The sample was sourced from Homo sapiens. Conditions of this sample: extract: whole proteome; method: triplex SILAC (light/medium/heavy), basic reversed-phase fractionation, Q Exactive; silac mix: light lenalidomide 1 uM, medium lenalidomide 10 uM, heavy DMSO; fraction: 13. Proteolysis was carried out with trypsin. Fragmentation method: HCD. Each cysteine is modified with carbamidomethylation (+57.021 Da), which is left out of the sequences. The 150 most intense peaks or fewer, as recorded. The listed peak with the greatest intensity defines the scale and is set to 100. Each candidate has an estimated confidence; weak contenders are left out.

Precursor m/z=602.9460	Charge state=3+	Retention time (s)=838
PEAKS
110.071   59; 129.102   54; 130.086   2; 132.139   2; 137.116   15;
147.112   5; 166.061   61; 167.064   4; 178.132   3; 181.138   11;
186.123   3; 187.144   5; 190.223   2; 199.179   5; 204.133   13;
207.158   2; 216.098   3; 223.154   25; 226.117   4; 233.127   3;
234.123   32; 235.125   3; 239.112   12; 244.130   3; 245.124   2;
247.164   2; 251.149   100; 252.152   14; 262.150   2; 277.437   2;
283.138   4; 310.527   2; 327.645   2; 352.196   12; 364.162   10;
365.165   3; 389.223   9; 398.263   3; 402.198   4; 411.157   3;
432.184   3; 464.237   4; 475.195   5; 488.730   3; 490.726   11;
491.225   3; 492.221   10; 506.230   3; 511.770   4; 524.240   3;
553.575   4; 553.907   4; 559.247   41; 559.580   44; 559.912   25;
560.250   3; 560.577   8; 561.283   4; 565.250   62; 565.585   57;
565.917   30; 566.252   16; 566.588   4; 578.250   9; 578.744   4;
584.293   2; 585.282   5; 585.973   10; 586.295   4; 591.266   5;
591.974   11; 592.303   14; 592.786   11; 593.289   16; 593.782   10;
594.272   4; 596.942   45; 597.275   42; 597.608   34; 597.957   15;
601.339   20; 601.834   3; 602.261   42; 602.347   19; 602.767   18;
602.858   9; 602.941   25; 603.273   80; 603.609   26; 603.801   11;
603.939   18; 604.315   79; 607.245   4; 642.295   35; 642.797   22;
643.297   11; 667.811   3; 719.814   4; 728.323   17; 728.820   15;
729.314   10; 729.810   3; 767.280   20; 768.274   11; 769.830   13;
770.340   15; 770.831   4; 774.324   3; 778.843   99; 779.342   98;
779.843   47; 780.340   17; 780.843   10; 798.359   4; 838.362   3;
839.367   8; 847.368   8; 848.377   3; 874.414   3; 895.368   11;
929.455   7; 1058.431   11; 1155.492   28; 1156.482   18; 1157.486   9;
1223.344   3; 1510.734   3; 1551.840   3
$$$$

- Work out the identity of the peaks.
  110.071 = immonium H | 129.102 = y1-18 | 130.086 = y1-17 | 147.112 = y1 | 186.123 = y2-18 | 204.133 = y2 | 223.154 = a2 | 239.112 = int HT | 244.130 = int DK | 251.149 = b2 | 252.152 = b2 isotope | 352.196 = b3 | 364.162 = y3 | 365.165 = y3 isotope | 402.198 = int TGDK | 411.157 = int HTGD | 475.195 = y4-17 | 492.221 = y4 | 506.230 = b5-18 | 511.770 = b9-18^2 | 524.240 = b5 | 565.250 = y14^3 | 565.585 = y14^3 isotope | 565.917 = y14^3 2nd isotope | 566.252 = y14^3 3rd isotope | 578.250 = y9^2 | 596.942 = p-18^3 | 597.275 = p-18^3 isotope | 597.608 = p-18^3 2nd isotope | 602.941 = p^3 | 607.245 = y5 | 642.295 = y10^2 | 642.797 = y10^2 isotope | 643.297 = y10^2 2nd isotope | 719.814 = y12-17^2 | 728.323 = y12^2 | 728.820 = y12^2 isotope | 767.280 = y6 | 769.830 = y13-18^2 | 770.340 = y13-17^2 | 778.843 = y13^2 | 779.342 = y13^2 isotope | 779.843 = y13^2 2nd isotope | 780.340 = y13^2 3rd isotope | 838.362 = y14-18^2 | 847.368 = y14^2 | 895.368 = y7 | 1058.431 = y8 | 1155.492 = y9

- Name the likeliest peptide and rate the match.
  1) IHTGDKPYKCDQCGK, almost certain